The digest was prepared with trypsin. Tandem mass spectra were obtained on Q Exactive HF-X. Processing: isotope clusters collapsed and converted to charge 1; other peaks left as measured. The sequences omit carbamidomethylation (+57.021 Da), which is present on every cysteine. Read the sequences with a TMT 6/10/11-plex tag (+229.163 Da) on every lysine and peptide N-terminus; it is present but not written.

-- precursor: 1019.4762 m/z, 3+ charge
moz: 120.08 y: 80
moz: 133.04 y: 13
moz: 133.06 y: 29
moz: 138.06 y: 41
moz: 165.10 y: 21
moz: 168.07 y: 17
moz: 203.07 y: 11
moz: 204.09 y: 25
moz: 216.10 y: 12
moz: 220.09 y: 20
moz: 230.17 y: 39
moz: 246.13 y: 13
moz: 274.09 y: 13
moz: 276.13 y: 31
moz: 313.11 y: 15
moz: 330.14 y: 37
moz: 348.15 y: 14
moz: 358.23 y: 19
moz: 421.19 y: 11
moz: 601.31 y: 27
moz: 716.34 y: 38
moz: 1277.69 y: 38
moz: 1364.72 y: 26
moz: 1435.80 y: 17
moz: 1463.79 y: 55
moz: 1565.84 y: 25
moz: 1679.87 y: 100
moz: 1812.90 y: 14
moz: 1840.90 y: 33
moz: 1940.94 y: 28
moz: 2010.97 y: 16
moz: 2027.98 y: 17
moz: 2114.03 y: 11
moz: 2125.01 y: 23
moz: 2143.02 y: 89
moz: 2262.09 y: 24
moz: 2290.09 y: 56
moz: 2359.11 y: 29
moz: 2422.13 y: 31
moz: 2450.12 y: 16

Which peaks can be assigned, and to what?
133.06 y1, 220.09 y2, 348.15 y3, 358.23 b1, 601.31 b3, 716.34 b4, 1277.69 b7, 1364.72 b8, 1463.79 b9, 1679.87 b11, 1940.94 b13, 2027.98 b14, 203.07 y2-NH3, 330.14 y3-H2O, 2010.97 b14-NH3, 2125.01 b15-NH3, 1435.80 a9, 216.10 int. QS, 276.13 int. FQ, 421.19 int. FCL, 120.08 F immonium, 133.04 C(cam) immonium, 230.17 tag ion

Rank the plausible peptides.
{"QQDDFGKSVTDCTSNFCLFQSN": "high, 99%"}

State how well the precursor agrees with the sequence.
Using the theoretical m/z of 1019.4759, one obtains an error of +0.3 ppm.

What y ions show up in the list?
y1, y2 and y3.

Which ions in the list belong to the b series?
b1, b3, b4, b7, b8, b9, b11, b13 and b14.